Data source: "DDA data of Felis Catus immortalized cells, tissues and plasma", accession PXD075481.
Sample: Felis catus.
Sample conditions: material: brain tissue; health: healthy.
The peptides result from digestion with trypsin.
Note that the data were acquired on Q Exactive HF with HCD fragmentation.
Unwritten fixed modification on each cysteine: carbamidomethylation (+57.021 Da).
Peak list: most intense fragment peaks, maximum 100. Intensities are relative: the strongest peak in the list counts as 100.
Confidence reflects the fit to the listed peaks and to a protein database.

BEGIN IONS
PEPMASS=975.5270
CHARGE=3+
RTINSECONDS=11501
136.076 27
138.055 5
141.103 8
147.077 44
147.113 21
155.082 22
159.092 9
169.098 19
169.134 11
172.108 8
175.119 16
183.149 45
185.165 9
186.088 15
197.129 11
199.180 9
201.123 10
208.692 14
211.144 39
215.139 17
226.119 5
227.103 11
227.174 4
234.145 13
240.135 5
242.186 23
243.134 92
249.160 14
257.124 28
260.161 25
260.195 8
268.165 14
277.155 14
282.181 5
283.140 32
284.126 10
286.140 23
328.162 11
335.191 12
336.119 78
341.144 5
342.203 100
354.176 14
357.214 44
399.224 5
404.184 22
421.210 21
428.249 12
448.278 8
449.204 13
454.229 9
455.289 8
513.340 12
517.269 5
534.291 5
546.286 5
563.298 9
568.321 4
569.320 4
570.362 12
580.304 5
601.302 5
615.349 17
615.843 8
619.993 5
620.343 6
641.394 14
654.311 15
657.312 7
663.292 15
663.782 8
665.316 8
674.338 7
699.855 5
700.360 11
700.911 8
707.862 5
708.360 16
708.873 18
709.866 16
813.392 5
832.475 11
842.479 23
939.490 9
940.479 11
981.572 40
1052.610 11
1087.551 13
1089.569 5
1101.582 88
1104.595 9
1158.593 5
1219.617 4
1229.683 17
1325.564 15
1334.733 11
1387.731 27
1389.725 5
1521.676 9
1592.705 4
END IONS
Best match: GPPPSGIATLVSGIAGGGTPGQAPGSVAGPGLVK (prob. 0.60)
Observed mass: 2923.559 Da
Peak identities: 147.113 y1, 155.082 b2, 513.340 y5, 570.362 y6, 641.394 y7, 981.572 y11, 1052.610 y12, 1229.683 b14-H2O, 1334.733 y15